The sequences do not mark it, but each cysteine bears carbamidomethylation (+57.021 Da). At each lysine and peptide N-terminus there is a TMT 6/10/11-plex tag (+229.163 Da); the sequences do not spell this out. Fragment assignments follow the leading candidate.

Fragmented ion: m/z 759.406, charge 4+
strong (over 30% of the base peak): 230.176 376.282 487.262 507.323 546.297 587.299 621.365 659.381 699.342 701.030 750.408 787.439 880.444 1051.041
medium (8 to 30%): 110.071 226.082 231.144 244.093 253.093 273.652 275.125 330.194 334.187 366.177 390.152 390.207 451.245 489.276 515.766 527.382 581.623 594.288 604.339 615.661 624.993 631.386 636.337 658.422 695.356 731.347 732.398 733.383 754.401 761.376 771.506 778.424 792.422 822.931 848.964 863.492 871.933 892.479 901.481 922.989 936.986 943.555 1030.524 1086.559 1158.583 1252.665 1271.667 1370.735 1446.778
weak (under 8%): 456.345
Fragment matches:
376.282,y1
507.323,y2
621.365,y3
750.408,y4
863.492,y5
390.207,b1
489.276,b2
546.297,b3
659.381,b4
787.439,b5
901.481,b6
1030.524,b7
1158.583,b8
1271.667,b9
1370.735,b10
754.401,b11^2
822.931,b12^2
880.444,b13^2
587.299,b13^3
936.986,b14^2
624.993,b14^3
1051.041,b16^2
701.030,b16^3
1086.559,b17^2
604.339,y3-17
732.398,y4-18
733.383,y4-17
871.933,b13-17^2
631.386,a4
226.082,int(NE-18)
244.093,int(NE)
253.093,int(HD)
275.125,int(HH)
366.177,int(HDI)
390.152,int(HHD)
110.071,H immonium
Interpretation: CVGIQNEQLVHHDIIDAIENMK
Certainty: confident
Formula: C125[13C]8H218N34[15N]2O40S2 | Calculated mass: 3033.5782 Da | Matched intensity: 71% | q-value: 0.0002 | From protein: ATP-dependent 6-phosphofructokinase isozyme 1 (pfkA, P0A797) | Position in protein: 284-305

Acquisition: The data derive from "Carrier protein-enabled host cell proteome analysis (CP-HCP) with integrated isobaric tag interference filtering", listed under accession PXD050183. Origin (species): Escherichia coli. The sample: strain: DH5-alpha; material: cell lysate digest; medium: LB broth. The peptides result from digestion with trypsin. Tandem mass spectra were obtained on Orbitrap Fusion by means of HCD fragmentation.